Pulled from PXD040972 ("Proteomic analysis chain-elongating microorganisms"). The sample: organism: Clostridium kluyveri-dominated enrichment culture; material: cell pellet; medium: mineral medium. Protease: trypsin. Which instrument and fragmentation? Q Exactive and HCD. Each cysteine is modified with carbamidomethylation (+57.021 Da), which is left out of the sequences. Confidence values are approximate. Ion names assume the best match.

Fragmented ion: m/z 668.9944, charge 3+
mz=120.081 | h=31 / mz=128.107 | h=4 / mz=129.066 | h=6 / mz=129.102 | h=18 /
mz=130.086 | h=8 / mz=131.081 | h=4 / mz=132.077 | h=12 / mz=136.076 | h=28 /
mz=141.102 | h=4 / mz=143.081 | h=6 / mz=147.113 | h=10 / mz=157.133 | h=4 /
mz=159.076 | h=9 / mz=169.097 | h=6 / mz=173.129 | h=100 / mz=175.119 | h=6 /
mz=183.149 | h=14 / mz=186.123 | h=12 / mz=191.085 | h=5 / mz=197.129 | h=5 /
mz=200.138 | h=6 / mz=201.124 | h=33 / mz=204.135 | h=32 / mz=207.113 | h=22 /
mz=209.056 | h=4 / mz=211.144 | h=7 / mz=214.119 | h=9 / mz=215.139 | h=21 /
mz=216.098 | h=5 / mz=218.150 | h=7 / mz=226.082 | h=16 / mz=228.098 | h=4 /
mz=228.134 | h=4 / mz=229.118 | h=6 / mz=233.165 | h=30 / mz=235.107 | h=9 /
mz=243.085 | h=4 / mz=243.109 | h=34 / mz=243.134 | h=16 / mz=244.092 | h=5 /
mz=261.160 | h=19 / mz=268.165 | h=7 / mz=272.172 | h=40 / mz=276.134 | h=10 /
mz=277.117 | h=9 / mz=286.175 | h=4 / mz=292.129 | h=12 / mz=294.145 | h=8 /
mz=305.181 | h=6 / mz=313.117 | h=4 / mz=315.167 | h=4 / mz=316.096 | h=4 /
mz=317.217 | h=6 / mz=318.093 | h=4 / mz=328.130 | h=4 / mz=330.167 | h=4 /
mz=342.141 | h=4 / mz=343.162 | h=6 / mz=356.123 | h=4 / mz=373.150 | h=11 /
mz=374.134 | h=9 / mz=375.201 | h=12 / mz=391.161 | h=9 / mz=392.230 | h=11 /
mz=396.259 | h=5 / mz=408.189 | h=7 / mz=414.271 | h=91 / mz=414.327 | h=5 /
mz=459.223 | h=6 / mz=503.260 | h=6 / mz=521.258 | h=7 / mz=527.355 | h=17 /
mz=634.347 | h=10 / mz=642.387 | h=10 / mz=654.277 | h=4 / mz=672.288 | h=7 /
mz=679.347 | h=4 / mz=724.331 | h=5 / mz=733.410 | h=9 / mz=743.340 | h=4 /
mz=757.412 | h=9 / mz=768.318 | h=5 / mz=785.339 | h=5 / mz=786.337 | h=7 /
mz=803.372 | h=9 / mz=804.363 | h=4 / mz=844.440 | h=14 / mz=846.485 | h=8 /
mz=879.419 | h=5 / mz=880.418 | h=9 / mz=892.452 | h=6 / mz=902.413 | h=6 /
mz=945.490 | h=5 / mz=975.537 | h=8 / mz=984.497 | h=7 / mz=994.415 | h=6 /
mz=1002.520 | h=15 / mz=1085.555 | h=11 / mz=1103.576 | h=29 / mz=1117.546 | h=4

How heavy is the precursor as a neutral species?
Evaluating 3 × (m/z − 1.00728) gives 2003.961 Da.

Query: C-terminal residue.
Lysine, i.e. K.

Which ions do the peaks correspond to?
y1 +K: 147.113
y2 +G: 204.135
y3 +I: 317.217
y4 +P: 414.271
y5 +L: 527.355
y6 +D: 642.387
y7 +D: 757.412
y8 +S: 844.440
y9 +T: 945.490
y10 +G: 1002.520
b2 +SL: 201.124
b3 +E: 330.167
b9: 902.413
y1-H2O: 129.102
y1-NH3: 130.086
y2-H2O: 186.123
y4-H2O: 396.259
y10-H2O: 984.497
y11-H2O: 1085.555
b7-NH3: 672.288
b8-H2O: 785.339
a2: 173.129
int. PIG: 268.165
int. TNV: 315.167
int. SDD: 318.093

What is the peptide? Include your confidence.
  SLENSGTNVTGTSDDLPIGK | 99%